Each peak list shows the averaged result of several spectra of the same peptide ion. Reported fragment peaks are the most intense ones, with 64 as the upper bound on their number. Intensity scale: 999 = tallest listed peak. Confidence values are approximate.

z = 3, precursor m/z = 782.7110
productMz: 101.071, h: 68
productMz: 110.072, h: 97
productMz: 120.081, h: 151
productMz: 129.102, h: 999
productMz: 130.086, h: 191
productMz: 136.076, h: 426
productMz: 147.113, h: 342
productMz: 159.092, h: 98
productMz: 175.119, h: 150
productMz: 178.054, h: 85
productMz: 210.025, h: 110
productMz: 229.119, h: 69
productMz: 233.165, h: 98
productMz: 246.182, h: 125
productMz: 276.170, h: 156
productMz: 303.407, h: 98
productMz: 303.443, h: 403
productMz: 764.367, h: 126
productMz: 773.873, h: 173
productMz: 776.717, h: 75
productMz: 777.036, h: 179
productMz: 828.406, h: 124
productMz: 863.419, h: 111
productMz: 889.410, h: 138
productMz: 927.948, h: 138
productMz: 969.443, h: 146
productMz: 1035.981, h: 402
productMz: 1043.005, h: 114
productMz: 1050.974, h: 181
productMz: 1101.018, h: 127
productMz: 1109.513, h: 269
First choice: KFSEEAASWMQEQRASAYVK
Match probability: 90%
Modifications: none | Molecular formula: C103H156N28O33S | Monoisotopic mass: 2345.1110 Da | Backbone bonds with an ion: 7 of 19 | Protein: Chaperone SurA (surA, P0ABZ6) | Residues: 405-424 | Organism: Escherichia coli | Order taken from the database: S3-E4, A6-A17
Interpreted peaks: 101.071 -> Imm-Q; 120.081 -> Imm-F; 129.102 -> y1-18; 130.086 -> y1-17; 136.076 -> Imm-Y; 147.113 -> y1; 159.092 -> Imm-W; 246.182 -> y2; 276.170 -> b2; 777.036 -> precursor-17^3; 863.419 -> y15^2; 927.948 -> y16^2; 969.443 -> b17^2; 1035.981 -> y18^2; 1050.974 -> b18^2; 1109.513 -> y19^2

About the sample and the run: The sample under study is from Escherichia coli. Fragmentation mode: HCD.